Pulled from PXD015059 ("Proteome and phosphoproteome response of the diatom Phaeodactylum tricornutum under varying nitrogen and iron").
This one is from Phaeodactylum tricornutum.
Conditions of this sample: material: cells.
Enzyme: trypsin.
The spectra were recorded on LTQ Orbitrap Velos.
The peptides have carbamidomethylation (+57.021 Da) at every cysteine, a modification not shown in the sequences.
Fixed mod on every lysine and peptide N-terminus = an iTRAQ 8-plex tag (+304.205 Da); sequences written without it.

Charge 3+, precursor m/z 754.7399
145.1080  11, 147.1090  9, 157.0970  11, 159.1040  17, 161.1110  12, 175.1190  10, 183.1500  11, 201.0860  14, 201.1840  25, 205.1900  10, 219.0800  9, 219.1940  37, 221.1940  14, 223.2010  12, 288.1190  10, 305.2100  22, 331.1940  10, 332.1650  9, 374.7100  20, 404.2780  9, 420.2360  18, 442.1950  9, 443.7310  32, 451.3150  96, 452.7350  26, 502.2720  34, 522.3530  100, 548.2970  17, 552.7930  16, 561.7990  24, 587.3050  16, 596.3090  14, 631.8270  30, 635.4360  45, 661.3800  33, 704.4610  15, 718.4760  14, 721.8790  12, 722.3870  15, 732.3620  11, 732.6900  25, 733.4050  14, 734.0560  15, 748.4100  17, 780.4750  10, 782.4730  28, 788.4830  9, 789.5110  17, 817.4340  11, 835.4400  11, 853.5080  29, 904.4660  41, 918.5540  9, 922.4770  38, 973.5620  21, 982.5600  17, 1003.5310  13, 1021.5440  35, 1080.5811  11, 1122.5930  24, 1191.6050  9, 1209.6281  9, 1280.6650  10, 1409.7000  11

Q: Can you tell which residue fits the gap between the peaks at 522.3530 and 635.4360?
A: The gap amounts to 113.0830; the matching residue is leucine or isoleucine (L/I) at residue mass 113.0841.

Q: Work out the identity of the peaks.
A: y1 +K at 451.32 | y2 +A at 522.35 | y3 +L at 635.44 | y4 +M[Oxidation] at 782.47 | y5 +A at 853.51 | y6 +E at 982.56 | b1 +D at 420.24 | b3 +AG at 548.30 | b4 +L at 661.38 | b5 +S at 748.41 | b6 +S at 835.44 | b7 +S at 922.48 | b8 +V at 1021.54 | b9 +T at 1122.59 | b10 +S at 1209.63 | b11 +A at 1280.67 | b12 +E at 1409.70 | y4-CH4SO at 718.48 | y5-CH4SO at 789.51 | y6-CH4SO at 918.55 | b6-H2O at 817.43 | b7-H2O at 904.47 | b8-H2O at 1003.53 | b10-H2O at 1191.61 | precursor-CH4SO+++ at 733.41 | internal AE at 201.09 | internal AM[Oxidation] at 219.08 | internal SAE at 288.12 | internal AM[Oxidation]L at 332.17 | intact tag at 305.21

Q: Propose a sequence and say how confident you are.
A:
- DAGLSSSVTSAEAM[Oxidation]LAK	firm

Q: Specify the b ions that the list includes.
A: b1, b3, b4, b5, b6, b7, b8, b9, b10, b11 and b12.